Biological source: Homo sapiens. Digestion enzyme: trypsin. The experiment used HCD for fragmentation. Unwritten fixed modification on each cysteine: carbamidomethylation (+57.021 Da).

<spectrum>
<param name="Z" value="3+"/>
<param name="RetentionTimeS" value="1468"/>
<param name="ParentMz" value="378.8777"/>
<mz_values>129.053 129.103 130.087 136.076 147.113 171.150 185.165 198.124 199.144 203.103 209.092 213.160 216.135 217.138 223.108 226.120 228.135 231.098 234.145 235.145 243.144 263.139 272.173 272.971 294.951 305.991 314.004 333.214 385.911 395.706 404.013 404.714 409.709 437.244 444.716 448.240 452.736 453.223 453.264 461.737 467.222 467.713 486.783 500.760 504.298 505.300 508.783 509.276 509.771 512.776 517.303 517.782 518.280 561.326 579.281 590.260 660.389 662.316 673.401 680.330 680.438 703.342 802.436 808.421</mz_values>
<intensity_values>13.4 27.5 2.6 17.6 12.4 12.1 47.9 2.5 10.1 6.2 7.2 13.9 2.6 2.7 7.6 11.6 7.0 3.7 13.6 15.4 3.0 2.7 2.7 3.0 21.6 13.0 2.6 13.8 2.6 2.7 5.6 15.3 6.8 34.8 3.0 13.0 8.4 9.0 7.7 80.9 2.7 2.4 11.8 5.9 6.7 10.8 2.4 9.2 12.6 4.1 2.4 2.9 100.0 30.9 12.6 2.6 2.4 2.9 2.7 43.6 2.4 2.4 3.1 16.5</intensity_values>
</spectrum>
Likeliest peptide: VLNKTMDVSK [0.99]
Elemental formula: C48H87N13O16S; Calculated monoisotopic mass: 1133.6114 Da; Precursor mass error: -0.2 ppm; Share of listed intensity explained: 60%; Backbone bonds with an ion: 9 of 9; Observed mass: 1133.611 Da; Residues whose order the peaks leave open: none
Marked peaks: y1-18 (129.103) | y1-17 (130.087) | y1 (147.113) | a2 (185.165) | b2 (213.160) | y2-18 (216.135) | int(LN) (228.135) | y2 (234.145) | int(NK) (243.144) | y3 (333.214) | y7^2+ (404.714) | y4 (448.240) | y8-18^2+ (452.736) | y8-17^2+ (453.223) | y8^2+ (461.737) | y9-18^2+ (509.276) | y9-17^2+ (509.771) | y9^2+ (518.280) | y5 (579.281) | y6-18 (662.316) | y6 (680.330) | y7 (808.421)